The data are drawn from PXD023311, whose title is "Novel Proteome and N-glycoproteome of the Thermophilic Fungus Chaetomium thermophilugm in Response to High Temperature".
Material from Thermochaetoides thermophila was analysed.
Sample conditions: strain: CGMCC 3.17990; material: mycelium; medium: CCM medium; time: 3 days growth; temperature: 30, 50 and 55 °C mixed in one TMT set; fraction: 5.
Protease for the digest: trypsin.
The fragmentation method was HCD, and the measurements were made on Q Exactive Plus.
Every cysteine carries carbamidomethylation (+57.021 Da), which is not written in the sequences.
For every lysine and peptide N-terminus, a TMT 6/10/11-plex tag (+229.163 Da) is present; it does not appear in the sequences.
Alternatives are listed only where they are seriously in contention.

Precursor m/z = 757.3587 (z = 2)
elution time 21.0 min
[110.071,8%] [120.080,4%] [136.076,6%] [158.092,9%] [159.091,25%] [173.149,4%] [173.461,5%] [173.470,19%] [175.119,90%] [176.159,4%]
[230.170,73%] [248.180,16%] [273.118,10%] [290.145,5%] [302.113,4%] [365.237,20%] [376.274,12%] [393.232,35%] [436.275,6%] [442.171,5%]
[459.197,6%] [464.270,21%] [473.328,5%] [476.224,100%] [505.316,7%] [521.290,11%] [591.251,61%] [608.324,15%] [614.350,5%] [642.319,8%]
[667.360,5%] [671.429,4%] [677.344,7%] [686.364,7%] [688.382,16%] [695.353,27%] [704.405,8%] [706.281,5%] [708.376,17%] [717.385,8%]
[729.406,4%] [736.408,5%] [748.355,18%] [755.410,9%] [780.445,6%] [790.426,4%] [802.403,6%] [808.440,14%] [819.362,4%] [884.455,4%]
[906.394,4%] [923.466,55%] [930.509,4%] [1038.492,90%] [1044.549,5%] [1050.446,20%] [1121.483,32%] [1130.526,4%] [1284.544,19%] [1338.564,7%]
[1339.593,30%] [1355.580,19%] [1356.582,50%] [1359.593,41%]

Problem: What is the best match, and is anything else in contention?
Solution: YAGSSIDDWDR
Posterior probability: 0.99
Other possibilities: none in contention

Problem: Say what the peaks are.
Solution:
imm Y: 136.076
y1-NH3: 158.092
imm W: 159.091
y1: 175.119
intact tag: 230.170
y2-NH3: 273.118
y2: 290.145
DW internal: 302.113
a1: 365.237
b1: 393.232
a2: 436.275
y3-NH3: 459.197
b2: 464.270
y3: 476.224
b3: 521.290
y4: 591.251
b4: 608.324
a5: 667.360
b5-H2O: 677.344
b5: 695.353
y5: 706.281
prec-H2O²⁺: 748.355
a6: 780.445
b6-H2O: 790.426
b6: 808.440
y6: 819.362
y7: 906.394
b7: 923.466
b8: 1038.492
y9: 1050.446
y10: 1121.483
b10: 1339.593

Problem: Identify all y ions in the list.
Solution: y1, y2, y3, y4, y5, y6, y7, y9 and y10.

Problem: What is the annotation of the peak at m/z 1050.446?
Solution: The ion y9 gives the peak at m/z 1050.446; it corresponds to the last 9 residues (GSSIDDWDR), charge 1+.

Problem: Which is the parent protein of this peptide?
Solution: Acyltransferase MbtK/IucB-like conserved domain-containing protein (CTHT_0021050, G0S3H4, Chaetomium thermophilum), residues 425 to 435.